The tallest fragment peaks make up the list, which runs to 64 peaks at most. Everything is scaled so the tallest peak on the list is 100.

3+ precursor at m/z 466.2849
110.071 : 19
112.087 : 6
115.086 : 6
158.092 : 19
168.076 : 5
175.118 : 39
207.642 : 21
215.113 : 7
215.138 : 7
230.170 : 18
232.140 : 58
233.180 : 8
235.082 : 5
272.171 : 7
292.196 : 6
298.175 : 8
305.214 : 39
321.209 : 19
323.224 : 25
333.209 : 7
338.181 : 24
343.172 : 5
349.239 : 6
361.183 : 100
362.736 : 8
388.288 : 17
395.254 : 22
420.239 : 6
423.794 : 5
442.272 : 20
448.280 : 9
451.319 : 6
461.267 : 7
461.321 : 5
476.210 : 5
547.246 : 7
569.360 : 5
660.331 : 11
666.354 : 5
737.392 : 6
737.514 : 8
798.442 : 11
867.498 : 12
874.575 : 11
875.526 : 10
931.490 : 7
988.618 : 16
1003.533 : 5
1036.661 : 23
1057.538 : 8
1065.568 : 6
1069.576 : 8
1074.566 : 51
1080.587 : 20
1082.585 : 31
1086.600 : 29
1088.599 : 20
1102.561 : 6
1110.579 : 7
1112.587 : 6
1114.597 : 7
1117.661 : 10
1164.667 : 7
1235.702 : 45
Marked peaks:
175.118: y_1 +R
232.140: y_2 +G
361.183: y_3 +E
476.210: y_4 +D
547.246: y_5 +A
660.331: y_6 +I
737.514: b_1 +[TMTpro]-K[TMTpro]
461.321: b_3++ +IA
1036.661: b_4 +D
158.092: y_1-NH3
215.113: y_2-NH3
343.172: y_3-H2O
112.087: Imm-R-NH3
305.214: whole tag
Sequence: [TMTpro]-K[TMTpro]IADEGR [confident, 99%]
Chemical formula: C48[13C]14H107N13[15N]4O18 | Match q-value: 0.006 | Stretches of unproven order: none

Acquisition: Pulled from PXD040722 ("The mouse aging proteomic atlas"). Taxon: Mus musculus. The peptides result from digestion with trypsin. Instrument: Orbitrap Fusion Lumos.